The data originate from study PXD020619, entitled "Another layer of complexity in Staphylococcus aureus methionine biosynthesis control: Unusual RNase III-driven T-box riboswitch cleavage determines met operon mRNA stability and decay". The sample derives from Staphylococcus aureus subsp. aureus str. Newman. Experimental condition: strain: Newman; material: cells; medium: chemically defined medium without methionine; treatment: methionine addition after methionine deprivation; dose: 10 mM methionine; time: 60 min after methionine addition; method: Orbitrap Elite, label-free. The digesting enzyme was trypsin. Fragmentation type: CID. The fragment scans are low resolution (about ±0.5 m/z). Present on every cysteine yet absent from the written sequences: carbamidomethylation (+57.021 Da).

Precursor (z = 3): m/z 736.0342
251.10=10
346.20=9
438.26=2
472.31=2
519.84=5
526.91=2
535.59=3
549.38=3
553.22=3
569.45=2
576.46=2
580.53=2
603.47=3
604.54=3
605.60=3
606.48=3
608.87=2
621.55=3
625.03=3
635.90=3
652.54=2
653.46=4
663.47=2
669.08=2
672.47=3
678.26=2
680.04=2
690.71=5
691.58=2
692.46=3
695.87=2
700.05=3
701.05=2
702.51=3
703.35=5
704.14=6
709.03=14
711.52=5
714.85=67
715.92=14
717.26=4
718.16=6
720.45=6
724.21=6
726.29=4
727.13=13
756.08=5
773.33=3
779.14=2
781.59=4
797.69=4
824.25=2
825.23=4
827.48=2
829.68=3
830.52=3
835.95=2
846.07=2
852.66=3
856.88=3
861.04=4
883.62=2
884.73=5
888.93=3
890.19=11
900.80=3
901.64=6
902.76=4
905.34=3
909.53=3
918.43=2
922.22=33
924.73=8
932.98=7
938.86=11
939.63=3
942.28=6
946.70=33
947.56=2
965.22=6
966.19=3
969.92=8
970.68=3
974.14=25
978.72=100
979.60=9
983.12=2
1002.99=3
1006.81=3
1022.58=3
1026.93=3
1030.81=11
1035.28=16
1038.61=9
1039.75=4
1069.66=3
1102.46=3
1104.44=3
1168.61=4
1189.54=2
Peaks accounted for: [(251.10, "b2"), (346.20, "b3-H2O"), (549.38, "b5"), (773.33, "y6"), (827.48, "b7"), (922.22, "y15²⁺"), (974.14, "b16²⁺"), (978.72, "y16²⁺"), (1030.81, "b17²⁺"), (1035.28, "y17²⁺"), (1038.61, "y8"), (1039.75, "y8 isotope"), (1168.61, "b10")]
Putative peptide: HLLGQM(ox)MNQVHQQQQELK 65%; HLLGQMM(ox)NQVHQQQQELK 35%
The site of the modification is ambiguous.
Protein: Uncharacterized protein SAV0385 (SAV0385, P60854); Species: Staphylococcus aureus; Precursor neutral mass: 2205.081 Da